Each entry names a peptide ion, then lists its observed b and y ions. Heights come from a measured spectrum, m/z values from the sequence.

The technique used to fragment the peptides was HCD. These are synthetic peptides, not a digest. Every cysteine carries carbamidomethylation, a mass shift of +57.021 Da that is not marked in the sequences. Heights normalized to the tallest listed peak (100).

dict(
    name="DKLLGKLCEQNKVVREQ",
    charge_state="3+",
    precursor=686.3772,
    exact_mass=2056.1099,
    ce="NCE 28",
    mz=[147.076, 244.129, 357.213, 379.730, 432.220, 436.751, 470.297, 500.780, 527.319, 531.289, 565.302, 593.318, 630.357, 645.317, 650.340, 655.414, 701.859, 714.387, 758.452, 763.922, 765.906, 768.498, 794.417, 850.959, 872.495, 907.501, 1000.553, 1057.571, 1129.596, 1289.627],
    h=[20, 39, 36, 3, 11, 4, 17, 4, 2, 19, 4, 3, 31, 11, 4, 3, 25, 7, 8, 3, 15, 2, 100, 90, 9, 55, 4, 3, 3, 3],
    ann=["y1", "b2", "b3", "y6++", "y3", "y7++", "b4", "y8++", "b5", "y4", "y9++", "b10++", "y5", "y10++", "b11++", "b6", "y11++", "b12++", "y6", "b13++", "y12++", "b7", "y13++", "y14++", "y7", "y15++", "y8", "b9", "y9", "y10"]
)

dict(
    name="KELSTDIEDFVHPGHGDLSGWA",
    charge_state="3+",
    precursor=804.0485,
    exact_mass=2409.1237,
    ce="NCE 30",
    mz=[258.145, 276.134, 333.156, 371.229, 394.213, 458.261, 559.309, 567.260, 674.336, 690.328, 707.846, 787.420, 853.413, 916.462, 939.437, 995.979, 996.453, 1031.489, 1039.495, 1068.006, 1077.000, 1178.558, 1277.626],
    h=[15, 46, 14, 20, 6, 6, 5, 9, 29, 8, 21, 13, 10, 14, 54, 21, 49, 31, 15, 100, 9, 10, 19],
    ann=["b2", "y2", "y3", "b3", "b7++", "b4", "b5", "y11++", "b6", "y13++", "b12++", "b7", "b15++", "b8", "b17++", "b18++", "y10", "b9", "b19++", "b20++", "y20++", "b10", "b11"]
)

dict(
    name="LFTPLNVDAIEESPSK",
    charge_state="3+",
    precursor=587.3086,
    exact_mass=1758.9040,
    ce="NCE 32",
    mz=[147.113, 261.160, 331.198, 418.230, 547.272, 676.315, 686.387, 699.859, 789.399, 860.436, 975.463],
    h=[30, 58, 51, 31, 28, 100, 26, 28, 64, 36, 69],
    ann=["y1", "b2", "y3", "y4", "y5", "y6", "b6", "y13++", "y7", "y8", "y9"]
)

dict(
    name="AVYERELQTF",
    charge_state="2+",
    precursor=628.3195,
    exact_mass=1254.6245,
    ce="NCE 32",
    mz=[166.086, 171.113, 267.134, 334.176, 619.320, 748.362, 793.420, 861.446, 922.463, 989.505, 1085.526, 1090.553],
    h=[64, 29, 76, 3, 15, 26, 13, 41, 17, 100, 81, 8],
    ann=["y1", "b2", "y2", "b3", "b5", "b6", "y6", "b7", "y7", "b8", "y8", "b9"]
)

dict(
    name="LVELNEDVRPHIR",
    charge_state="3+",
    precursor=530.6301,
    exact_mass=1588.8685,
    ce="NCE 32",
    mz=[175.119, 213.160, 288.203, 342.202, 389.246, 446.759, 511.281, 522.315, 568.302, 624.844, 689.365, 738.900],
    h=[13, 13, 3, 2, 25, 4, 3, 4, 9, 22, 100, 23],
    ann=["y1", "b2", "y2", "b3", "y6++", "y7++", "y8++", "y4", "y9++", "y10++", "y11++", "y12++"]
)

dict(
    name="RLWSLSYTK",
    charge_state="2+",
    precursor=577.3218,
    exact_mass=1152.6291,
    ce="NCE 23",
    mz=[147.113, 248.160, 270.192, 372.214, 411.224, 456.272, 498.256, 504.269, 543.304, 611.340, 656.388, 698.372, 743.420, 884.451, 906.483, 1007.531],
    h=[85, 83, 8, 6, 21, 8, 19, 27, 7, 4, 29, 8, 44, 6, 100, 97],
    ann=["y1", "y2", "b2", "b6++", "y3", "b3", "y4", "b8++", "b4", "y5", "b5", "y6", "b6", "y7", "b7", "b8"]
)

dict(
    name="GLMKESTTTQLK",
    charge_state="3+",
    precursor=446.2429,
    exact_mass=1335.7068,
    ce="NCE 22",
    mz=[147.113, 171.113, 245.155, 260.197, 295.679, 302.153, 346.203, 374.189, 388.255, 430.248, 489.303, 518.288, 559.291, 583.808, 590.351, 646.323, 691.398, 747.371, 778.430, 907.473, 1035.568],
    h=[4, 15, 2, 3, 6, 1, 1, 1, 4, 1, 25, 15, 4, 100, 34, 7, 4, 5, 3, 12, 1],
    ann=["y1", "b2", "y4++", "y2", "y5++", "b3", "y6++", "b7++", "y3", "b4", "y4", "y9++", "b5", "y10++", "y5", "b6", "y6", "b7", "y7", "y8", "y9"]
)